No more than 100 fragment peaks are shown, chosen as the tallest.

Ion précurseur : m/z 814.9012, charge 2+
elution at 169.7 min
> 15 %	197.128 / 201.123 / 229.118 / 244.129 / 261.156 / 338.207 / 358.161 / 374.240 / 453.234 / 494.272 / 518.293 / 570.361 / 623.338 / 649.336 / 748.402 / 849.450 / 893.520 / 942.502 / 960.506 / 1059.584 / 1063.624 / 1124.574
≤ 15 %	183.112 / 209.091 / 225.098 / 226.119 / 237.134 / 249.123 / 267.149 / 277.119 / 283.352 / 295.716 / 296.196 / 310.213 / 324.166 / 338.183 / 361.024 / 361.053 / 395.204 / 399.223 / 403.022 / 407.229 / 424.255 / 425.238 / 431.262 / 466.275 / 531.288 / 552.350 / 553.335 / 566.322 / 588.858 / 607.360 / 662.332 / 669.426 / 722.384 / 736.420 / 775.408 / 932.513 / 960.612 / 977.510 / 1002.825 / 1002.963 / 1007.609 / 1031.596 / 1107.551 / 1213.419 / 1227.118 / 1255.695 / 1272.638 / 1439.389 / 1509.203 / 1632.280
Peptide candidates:
1) DLEFFQTVMSNGLK 99%
Mods: none
Theoretical neutral mass: 1627.7916 Da
Intensity explained: 27%
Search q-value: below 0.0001
Source protein: L-cysteine S-thiosulfotransferase subunit SoxA (soxA, Q8KDM7)
Fragment assignments: 201.12 [a2]; 229.12 [b2]; 358.16 [b3]; 431.26 [y4]; 518.29 [y5]; 649.34 [y6]; 748.40 [y7]; 849.45 [y8]; 977.51 [y9]; 1107.55 [y10-NH3]; 1124.57 [y10]

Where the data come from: Biological source: Chlorobaculum tepidum TLS. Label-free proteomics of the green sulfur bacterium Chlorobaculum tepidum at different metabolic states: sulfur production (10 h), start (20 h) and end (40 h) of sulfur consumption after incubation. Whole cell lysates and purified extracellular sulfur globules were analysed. Lysis in S-TRAP buffer, TCEP/IAA, S-TRAP digestion, C18 desalting; nanoLC (C18, 45 min gradient for globules, 180 min for cells) on Orbitrap Fusion Lumos, DDA, HCD. Conditions of this sample: material: whole cell lysate; time: 20 hours post incubation. Protein cleavage by trypsin. Fragmentation technique: HCD.